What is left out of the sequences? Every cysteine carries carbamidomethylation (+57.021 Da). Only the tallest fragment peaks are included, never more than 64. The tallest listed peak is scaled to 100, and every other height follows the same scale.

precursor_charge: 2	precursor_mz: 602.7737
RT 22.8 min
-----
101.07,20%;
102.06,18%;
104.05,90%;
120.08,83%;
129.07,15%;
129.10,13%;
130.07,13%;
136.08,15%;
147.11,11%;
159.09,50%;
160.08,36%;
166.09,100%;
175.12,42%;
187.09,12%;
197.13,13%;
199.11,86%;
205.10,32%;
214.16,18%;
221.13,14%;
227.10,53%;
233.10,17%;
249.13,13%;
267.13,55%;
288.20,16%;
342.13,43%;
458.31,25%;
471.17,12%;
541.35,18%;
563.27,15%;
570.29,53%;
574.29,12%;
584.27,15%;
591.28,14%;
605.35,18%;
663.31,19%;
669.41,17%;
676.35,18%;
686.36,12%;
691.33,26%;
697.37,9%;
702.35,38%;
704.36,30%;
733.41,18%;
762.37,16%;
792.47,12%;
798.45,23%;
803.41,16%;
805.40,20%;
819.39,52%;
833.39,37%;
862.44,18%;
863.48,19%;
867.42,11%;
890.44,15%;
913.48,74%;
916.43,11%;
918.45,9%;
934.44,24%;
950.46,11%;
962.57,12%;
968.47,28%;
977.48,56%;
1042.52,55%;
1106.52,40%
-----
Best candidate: DEAQGDLAEEK (confidence 60%)
Observed mass: 1203.533 Da
Interpreted peaks: 101.07 imm(Q), 102.06 imm(E), 129.10 y1-H2O, 147.11 y1, 704.36 y6

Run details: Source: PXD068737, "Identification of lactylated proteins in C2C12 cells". Derived from Mus musculus. Enzyme used for proteolysis: trypsin. The fragmentation method was HCD, and the measurements were made on Orbitrap Exploris 480.